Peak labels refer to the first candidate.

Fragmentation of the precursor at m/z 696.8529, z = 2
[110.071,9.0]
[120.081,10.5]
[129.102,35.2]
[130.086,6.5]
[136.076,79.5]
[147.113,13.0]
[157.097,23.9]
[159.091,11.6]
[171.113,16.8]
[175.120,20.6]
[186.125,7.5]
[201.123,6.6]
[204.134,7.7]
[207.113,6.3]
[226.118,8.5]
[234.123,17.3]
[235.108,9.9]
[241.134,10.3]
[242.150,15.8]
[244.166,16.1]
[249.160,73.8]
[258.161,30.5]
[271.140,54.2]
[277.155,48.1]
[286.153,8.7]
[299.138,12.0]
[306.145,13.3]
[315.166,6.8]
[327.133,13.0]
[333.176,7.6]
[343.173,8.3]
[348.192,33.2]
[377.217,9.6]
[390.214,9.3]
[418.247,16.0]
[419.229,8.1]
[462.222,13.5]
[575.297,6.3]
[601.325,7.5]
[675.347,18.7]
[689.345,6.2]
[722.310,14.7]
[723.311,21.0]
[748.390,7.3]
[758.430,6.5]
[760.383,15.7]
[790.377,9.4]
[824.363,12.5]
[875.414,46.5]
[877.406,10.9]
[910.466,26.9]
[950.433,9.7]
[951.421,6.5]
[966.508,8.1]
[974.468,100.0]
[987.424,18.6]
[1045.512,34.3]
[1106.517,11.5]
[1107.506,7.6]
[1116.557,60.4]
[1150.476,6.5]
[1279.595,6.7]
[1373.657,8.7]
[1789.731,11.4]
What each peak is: {"129.10": "y1-H2O+", "130.09": "y1-NH3+", "136.08": "imm. Y", "147.11": "y1+", "171.11": "internal AV", "186.13": "y2-H2O+", "204.13": "y2+", "207.11": "internal YA-CO", "235.11": "internal YA", "242.15": "internal AAV", "249.16": "a2+", "277.16": "b2+", "306.15": "internal YAA", "315.17": "y3-H2O+", "333.18": "y3+", "348.19": "b3+", "419.23": "b4+", "462.22": "y4+", "575.30": "y5+", "689.35": "y6+", "760.38": "y7+", "875.41": "y8+", "974.47": "y9+", "1045.51": "y10+", "1116.56": "y11+", "1279.60": "y12+"}
Plausible peptides:
- IYAAVDANLEEGK | very strong
Modified residues: none | Precursor error: -1.4 ppm | Bonds covered: 12 of 12 | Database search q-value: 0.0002 | Precursor neutral mass: 1391.691 Da | Residues the ladder does not order: none

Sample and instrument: Species sampled: Sordaria macrospora. The sample was digested using trypsin. Instrument of acquisition: Q Exactive HF. Note that fragments of known charge are reported as if singly charged.